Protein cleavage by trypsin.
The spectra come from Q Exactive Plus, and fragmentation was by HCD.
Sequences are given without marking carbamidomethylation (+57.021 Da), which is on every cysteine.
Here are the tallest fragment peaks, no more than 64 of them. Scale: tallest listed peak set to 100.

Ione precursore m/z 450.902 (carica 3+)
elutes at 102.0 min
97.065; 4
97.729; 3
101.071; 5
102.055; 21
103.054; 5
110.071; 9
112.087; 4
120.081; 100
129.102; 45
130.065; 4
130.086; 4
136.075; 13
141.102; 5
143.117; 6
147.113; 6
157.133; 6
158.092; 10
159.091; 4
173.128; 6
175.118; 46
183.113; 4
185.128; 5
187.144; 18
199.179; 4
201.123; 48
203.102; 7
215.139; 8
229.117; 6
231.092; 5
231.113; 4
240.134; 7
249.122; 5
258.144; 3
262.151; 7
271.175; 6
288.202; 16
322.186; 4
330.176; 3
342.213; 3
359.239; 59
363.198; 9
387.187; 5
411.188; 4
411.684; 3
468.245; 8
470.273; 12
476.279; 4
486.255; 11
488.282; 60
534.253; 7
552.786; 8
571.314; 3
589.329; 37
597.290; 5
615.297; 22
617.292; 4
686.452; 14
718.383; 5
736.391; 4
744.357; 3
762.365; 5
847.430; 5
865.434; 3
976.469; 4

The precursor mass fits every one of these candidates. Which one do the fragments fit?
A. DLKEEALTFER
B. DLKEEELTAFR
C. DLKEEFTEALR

Select C (DLKEEFTEALR). b and y ions with a match: 6 for A, 7 for B and 11 for C.

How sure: 99%
Assigned peaks:
175.118 → y(1)
288.202 → y(2)
359.239 → y(3)
488.282 → y(4)
589.329 → y(5)
736.391 → y(6)
865.434 → y(7)
229.117 → b(2)
486.255 → b(4)
615.297 → b(5)
762.365 → b(6)
158.092 → y(1)-NH3
271.175 → y(2)-NH3
342.213 → y(3)-NH3
470.273 → y(4)-H2O
571.314 → y(5)-H2O
718.383 → y(6)-H2O
847.430 → y(7)-H2O
976.469 → y(8)-H2O
552.786 → y(9)-H2O++
468.245 → b(4)-H2O
597.290 → b(5)-H2O
744.357 → b(6)-H2O
201.123 → a(2)
157.133 → internal-AL-CO
185.128 → internal-AL
231.113 → internal-FT-H2O
240.134 → internal-KE-H2O
249.122 → internal-FT
258.144 → internal-KE
387.187 → internal-KEE
534.253 → internal-KEEF
102.055 → E immonium
112.087 → R-NH3 immonium
120.081 → F immonium